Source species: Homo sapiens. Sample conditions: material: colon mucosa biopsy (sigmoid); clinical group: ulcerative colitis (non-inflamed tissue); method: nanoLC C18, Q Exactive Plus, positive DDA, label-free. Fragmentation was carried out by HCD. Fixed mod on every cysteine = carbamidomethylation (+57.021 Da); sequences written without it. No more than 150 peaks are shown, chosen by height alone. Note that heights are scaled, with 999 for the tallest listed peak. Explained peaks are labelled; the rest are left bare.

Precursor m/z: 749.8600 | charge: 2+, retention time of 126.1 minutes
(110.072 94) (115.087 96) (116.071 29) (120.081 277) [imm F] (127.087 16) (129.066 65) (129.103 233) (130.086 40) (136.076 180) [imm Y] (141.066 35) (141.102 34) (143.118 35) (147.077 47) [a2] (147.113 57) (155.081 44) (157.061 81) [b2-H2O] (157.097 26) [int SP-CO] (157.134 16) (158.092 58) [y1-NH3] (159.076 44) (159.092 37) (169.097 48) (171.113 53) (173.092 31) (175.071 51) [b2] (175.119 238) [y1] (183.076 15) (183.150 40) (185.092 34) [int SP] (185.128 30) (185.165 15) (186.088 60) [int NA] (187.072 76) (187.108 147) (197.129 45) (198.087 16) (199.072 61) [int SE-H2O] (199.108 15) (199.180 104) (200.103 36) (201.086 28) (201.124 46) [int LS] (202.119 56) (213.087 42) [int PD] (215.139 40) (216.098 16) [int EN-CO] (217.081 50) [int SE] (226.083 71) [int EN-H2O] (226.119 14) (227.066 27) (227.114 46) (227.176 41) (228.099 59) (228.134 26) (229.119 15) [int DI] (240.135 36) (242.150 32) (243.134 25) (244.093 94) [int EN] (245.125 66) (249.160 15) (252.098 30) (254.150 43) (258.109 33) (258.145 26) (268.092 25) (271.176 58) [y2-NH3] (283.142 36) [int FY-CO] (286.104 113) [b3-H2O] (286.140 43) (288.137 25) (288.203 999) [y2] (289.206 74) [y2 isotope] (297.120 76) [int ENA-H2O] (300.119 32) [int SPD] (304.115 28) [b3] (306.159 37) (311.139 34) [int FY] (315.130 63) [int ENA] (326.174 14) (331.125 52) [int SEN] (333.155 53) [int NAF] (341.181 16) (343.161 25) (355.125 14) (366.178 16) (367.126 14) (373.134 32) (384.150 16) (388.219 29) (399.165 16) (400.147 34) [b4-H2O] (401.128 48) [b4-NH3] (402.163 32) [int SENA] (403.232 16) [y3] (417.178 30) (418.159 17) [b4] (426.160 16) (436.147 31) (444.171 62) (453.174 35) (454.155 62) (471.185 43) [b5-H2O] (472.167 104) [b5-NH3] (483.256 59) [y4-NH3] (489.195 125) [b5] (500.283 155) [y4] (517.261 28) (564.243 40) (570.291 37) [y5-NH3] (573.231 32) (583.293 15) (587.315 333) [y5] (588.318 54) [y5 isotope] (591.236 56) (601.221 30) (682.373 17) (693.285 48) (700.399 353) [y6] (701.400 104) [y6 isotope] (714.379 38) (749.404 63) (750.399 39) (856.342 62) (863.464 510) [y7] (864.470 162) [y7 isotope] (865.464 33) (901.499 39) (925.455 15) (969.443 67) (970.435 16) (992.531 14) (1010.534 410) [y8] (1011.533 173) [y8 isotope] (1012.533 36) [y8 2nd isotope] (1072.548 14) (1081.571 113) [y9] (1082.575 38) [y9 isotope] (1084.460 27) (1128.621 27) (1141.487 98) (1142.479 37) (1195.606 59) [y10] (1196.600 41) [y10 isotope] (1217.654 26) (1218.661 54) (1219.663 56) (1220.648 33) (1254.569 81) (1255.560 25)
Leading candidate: SSENAFYLSPDIR
Confidence: confident
Theoretical neutral mass: 1497.7100 Da | Error: -3.0 ppm | Matched intensity: 61% | Backbone bonds with an ion: 11 of 12 | Order not fixed by the main ion series: none